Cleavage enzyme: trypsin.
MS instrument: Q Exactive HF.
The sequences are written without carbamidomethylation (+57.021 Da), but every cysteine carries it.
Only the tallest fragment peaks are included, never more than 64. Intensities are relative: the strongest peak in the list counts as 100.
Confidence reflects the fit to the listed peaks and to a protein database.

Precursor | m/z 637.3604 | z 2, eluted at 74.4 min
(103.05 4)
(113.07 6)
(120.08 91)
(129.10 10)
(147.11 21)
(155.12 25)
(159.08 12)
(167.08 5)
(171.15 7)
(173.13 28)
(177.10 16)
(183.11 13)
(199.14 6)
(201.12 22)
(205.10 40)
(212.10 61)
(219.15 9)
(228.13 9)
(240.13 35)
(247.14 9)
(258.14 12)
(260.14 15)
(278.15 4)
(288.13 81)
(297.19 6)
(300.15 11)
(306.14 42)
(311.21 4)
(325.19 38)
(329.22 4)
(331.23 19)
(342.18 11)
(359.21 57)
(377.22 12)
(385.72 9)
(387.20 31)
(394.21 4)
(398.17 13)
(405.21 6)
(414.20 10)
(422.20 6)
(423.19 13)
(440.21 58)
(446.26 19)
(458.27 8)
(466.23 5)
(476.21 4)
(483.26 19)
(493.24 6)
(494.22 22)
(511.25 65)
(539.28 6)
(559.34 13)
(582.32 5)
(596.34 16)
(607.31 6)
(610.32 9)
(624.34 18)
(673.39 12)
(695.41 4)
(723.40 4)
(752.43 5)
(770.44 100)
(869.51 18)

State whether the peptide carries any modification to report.
None to report.

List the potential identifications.
1. FGTVVPNLDAIK (0.99)

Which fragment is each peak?
imm(F)	120.08
y1-18	129.10
y1	147.11
internal GT	159.08
internal VV-28	171.15
internal TV-28	173.13
a2	177.10
internal TV-18	183.11
internal VV	199.14
internal TV	201.12
b2	205.10
internal PN	212.10
internal NL	228.13
internal GTV-18	240.13
internal GTV	258.14
a3	278.15
b3-18	288.13
internal LDA	300.15
b3	306.14
internal PNL	325.19
y3	331.23
a4	377.22
y7^2+	385.72
b4-18	387.20
b4	405.21
internal NLDA	414.20
internal PNLD	440.21
y4	446.26
internal PNLDA	511.25
y5	559.34
internal PNLDAI	624.34
y6	673.39
y7-18	752.43
y7	770.44
y8	869.51

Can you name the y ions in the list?
y1, y3, y4, y5, y6, y7 and y8.